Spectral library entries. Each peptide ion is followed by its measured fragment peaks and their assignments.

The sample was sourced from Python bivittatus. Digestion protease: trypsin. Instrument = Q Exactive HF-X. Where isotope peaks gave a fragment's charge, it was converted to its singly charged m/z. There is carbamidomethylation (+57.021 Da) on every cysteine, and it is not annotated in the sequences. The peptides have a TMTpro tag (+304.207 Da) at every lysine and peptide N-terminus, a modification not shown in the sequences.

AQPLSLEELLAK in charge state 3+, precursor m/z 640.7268
Peak: 110.072 / 38
Peak: 120.081 / 18
Peak: 136.076 / 13
Peak: 156.077 / 3
Peak: 173.129 / 5 = internal-LS-CO
Peak: 175.119 / 8
Peak: 179.170 / 4
Peak: 183.149 / 6
Peak: 199.181 / 6 = internal-LL-CO
Peak: 201.124 / 14 = internal-LS
Peak: 215.139 / 8 = internal-LE-CO
Peak: 227.176 / 3 = internal-LL
Peak: 230.170 / 15
Peak: 233.181 / 6
Peak: 241.082 / 4 = internal-EE-H2O
Peak: 243.134 / 15 = internal-LE
Peak: 259.092 / 20 = internal-EE
Peak: 280.166 / 13 = internal-PLS-H2O
Peak: 294.694 / 4
Peak: 298.176 / 4 = internal-PLS
Peak: 305.215 / 18 = intact tag
Peak: 321.209 / 3
Peak: 323.225 / 30
Peak: 326.685 / 3
Peak: 330.166 / 12 = internal-SLE
Peak: 372.177 / 8 = internal-LEE
Peak: 376.252 / 7 = b1
Peak: 384.200 / 3
Peak: 388.289 / 11
Peak: 416.231 / 4
Peak: 418.299 / 10
Peak: 448.779 / 13
Peak: 451.320 / 94 = y1
Peak: 457.784 / 3
Peak: 458.286 / 3
Peak: 504.310 / 90 = b2
Peak: 505.334 / 7 = y2-NH3
Peak: 522.357 / 100 = y2
Peak: 540.302 / 9 = internal-PLSLE
Peak: 544.985 / 9
Peak: 548.372 / 3
Peak: 588.378 / 11
Peak: 601.363 / 26 = b3
Peak: 635.441 / 39 = y3
Peak: 637.891 / 3
Peak: 661.019 / 4
Peak: 670.350 / 3
Peak: 686.454 / 10 = a4
Peak: 703.396 / 5
Peak: 703.939 / 3
Peak: 714.447 / 70 = b4
Peak: 748.524 / 13 = y4
Peak: 780.419 / 3
Peak: 783.387 / 4
Peak: 783.469 / 75 = b5-H2O
Peak: 801.478 / 78 = b5
Peak: 832.988 / 3
Peak: 848.437 / 3
Peak: 878.579 / 3
Peak: 897.556 / 26
Peak: 914.562 / 7 = b6
Peak: 915.565 / 8 = b6 iso1
Peak: 1043.607 / 24 = b7
Peak: 1172.649 / 27 = b8
Conf.: secure, 99%

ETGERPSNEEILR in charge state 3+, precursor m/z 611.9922
Peak: 112.087 / 2 = imm R-NH3
Peak: 115.087 / 2
Peak: 116.071 / 1
Peak: 156.113 / 2
Peak: 158.092 / 3 = y1-NH3
Peak: 175.119 / 20 = y1
Peak: 209.389 / 1
Peak: 230.170 / 1
Peak: 271.176 / 4 = y2-NH3
Peak: 288.203 / 2 = y2
Peak: 401.287 / 5 = y3
Peak: 425.241 / 1
Peak: 434.257 / 4 = b1
Peak: 530.330 / 5 = y4
Peak: 535.305 / 2 = b2
Peak: 592.329 / 2 = b3
Peak: 659.372 / 2 = y5
Peak: 721.369 / 3 = b4
Peak: 738.395 / 2
Peak: 773.417 / 2 = y6
Peak: 819.394 / 1
Peak: 830.418 / 3
Peak: 860.445 / 7 = y7
Peak: 877.469 / 5 = b5
Peak: 939.490 / 1 = y8-H2O
Peak: 940.474 / 2 = y8-NH3
Peak: 957.499 / 24 = y8
Peak: 1000.433 / 1
Peak: 1096.574 / 3 = y9-NH3
Peak: 1113.600 / 5 = y9
Peak: 1144.500 / 1
Peak: 1175.596 / 2 = b8
Peak: 1272.542 / 3
Peak: 1276.557 / 3
Peak: 1276.643 / 2 = a9
Peak: 1282.637 / 2 = y11-NH3
Peak: 1304.639 / 5 = b9
Peak: 1383.688 / 3 = y12-NH3
Peak: 1389.640 / 1
Peak: 1400.712 / 12 = y12
Peak: 1405.688 / 4 = a10
Peak: 1433.681 / 19 = b10
Peak: 1471.719 / 2
Peak: 1474.725 / 2
Peak: 1503.727 / 2
Peak: 1518.772 / 2 = a11
Peak: 1546.764 / 8 = b11
Peak: 1583.766 / 1
Peak: 1601.789 / 2
Peak: 1604.800 / 2
Peak: 1613.786 / 1
Peak: 1628.801 / 2
Peak: 1633.814 / 2
Peak: 1655.802 / 11
Peak: 1660.818 / 8
Peak: 1672.823 / 48
Peak: 1677.839 / 73
Peak: 1685.822 / 1
Peak: 1702.825 / 12
Peak: 1789.936 / 2
Peak: 1815.945 / 4
Peak: 1833.960 / 100 = p
Conf.: secure, 99%